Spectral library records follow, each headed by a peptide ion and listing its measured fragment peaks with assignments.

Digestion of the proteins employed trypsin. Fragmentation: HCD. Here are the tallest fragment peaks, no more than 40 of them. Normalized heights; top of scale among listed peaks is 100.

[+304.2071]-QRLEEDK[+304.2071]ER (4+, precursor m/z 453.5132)
102.055	15	imm. E
110.072	23	?
112.087	23	imm. R-NH3
115.087	12	?
116.071	14	?
158.093	14	y_1-NH3
175.119	100	y_1
295.191	13	b_2++
305.215	30	cleaved tag
368.736	32	y_3++
388.288	14	?
416.254	10	b_4++
433.274	20	b_1
441.763	17	?
450.300	10	?
490.771	12	y_5++
536.980	10	?
538.290	46	b_6++
544.961	10	?
546.302	21	?
550.635	24	?
550.969	65	?
551.973	66	?
552.307	84	?
555.289	17	y_6++
561.639	10	?
572.348	22	b_2-NH3
579.338	11	?
611.834	17	y_7++
736.869	10	?
737.369	14	?
739.880	11	?
740.382	18	?
744.882	18	?
745.880	43	?
747.893	14	?
748.892	54	?
760.380	13	?
762.890	19	?
918.446	13	?
Confidence: 0.99